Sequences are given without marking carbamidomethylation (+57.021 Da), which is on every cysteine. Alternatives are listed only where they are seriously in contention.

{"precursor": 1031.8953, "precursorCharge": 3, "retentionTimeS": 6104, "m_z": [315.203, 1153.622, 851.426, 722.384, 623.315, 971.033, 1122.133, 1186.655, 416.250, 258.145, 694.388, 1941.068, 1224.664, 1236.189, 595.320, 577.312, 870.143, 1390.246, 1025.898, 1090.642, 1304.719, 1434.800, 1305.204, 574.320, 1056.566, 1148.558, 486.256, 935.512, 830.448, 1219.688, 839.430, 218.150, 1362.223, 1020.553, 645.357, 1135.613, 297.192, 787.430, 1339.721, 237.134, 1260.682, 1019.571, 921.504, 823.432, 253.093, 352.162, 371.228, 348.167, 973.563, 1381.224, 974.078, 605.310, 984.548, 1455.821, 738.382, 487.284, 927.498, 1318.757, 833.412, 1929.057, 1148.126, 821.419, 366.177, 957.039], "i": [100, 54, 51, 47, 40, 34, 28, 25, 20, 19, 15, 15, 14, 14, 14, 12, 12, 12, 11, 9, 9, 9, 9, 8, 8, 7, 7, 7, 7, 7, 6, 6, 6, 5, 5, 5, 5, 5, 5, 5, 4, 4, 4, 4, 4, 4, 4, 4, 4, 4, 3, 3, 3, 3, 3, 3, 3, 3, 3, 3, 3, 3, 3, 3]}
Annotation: y2 (218.150), internal HV (237.134), internal DH (253.093), b3 (258.145), y3-18 (297.192), y3 (315.203), internal DHV (352.162), internal LDH (366.177), b4 (371.228), y4 (416.250), b5 (486.256), y5 (487.284), y6 (574.320), y13^2 (577.312), a6 (595.320), b6-18 (605.310), b6 (623.315), y7 (645.357), a7 (694.388), b7 (722.384), y9 (787.430), a8 (823.432), b15^2 (830.448), b8-18 (833.412), b8 (851.426), b17^2 (935.512), b18^2 (971.033), y20^2 (973.563), p-18^3 (1025.898), y12 (1056.566), y23^2 (1122.133), y13-18 (1135.613), b11 (1148.558), y13 (1153.622), y24^2 (1186.655), y14 (1224.664), y25^2 (1236.189), b25^2 (1260.682), y26^2 (1304.719), b27^2 (1339.721), y27^2 (1362.223), b28-18^2 (1381.224), b28^2 (1390.246), y16 (1434.800), b18 (1941.068)
Shortlist:
- SGLLDHVEPAEKIRNPLAPPATAAASATPAK, 99%
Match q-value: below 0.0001
Measured neutral mass: 3092.664 Da
Residues whose order the peaks leave open: S1-L3, P9-E11, K12-N15, P16-L17, P20-T22, A30-K31

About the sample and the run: Species listed for the study: Leishmania tarentolae and Trypanosoma cruzi cruzi. Proteins were cut into peptides with trypsin. For these measurements the instrument was Q Exactive and fragmentation was done by HCD.